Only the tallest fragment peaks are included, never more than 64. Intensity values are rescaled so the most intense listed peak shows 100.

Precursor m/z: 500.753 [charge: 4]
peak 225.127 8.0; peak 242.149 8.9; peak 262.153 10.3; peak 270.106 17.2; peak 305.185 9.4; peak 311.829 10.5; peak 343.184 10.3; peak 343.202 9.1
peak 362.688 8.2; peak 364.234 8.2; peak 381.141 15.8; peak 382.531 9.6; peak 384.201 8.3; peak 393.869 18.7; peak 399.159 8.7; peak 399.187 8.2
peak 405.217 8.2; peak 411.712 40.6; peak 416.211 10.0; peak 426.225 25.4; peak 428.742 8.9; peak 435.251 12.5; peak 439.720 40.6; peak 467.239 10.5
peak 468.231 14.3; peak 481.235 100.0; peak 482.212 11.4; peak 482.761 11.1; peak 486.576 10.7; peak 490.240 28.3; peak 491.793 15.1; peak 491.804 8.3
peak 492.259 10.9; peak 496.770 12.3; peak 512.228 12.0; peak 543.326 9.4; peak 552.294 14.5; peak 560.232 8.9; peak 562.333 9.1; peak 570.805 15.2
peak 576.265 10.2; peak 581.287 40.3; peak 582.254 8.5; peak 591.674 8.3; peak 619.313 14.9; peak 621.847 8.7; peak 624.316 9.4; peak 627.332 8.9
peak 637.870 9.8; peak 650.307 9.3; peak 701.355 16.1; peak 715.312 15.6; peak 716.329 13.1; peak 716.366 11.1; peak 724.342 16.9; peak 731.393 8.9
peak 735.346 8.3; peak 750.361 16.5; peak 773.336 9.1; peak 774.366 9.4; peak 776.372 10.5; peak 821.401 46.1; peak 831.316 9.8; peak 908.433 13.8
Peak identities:
y4 552.294
y6 724.342
y7 821.401
y8 908.433
b6 750.361
b7^2+ 439.720
b8^2+ 490.240
b10^3+ 393.869
b11^3+ 426.225
y5-NH3 650.307
b8-H2O^2+ 481.235
b10-H2O^2+ 581.287
b13-NH3^2+ 716.329
int. PGD 270.106
Best hit: (cam)-GHRDVQQTLSPGDELYK
How sure: 15%
Competing matches: GH(cam)RDVQQTLSPGDELYK (confidence 15%)
Observed mass: 1998.983 Da

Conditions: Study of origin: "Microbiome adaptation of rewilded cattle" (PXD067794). Sample source (organism): Bos taurus. The study examines the gut microbiome of a herd of rewilded cattle foraging on forest plants, grasses and seaweeds, using metagenomics, metaproteomics and plant DNA sequencing. Faecal samples from one collection period were analysed by metaproteomics to see which forages are digested and how microbial functions look. The sample: material: feces; setting: rewilded free-ranging herd, forest and coastal foraging; extract: microbial cell protein, in-gel tryptic digest. Protease used: trypsin. Acquired on timsTOF Pro.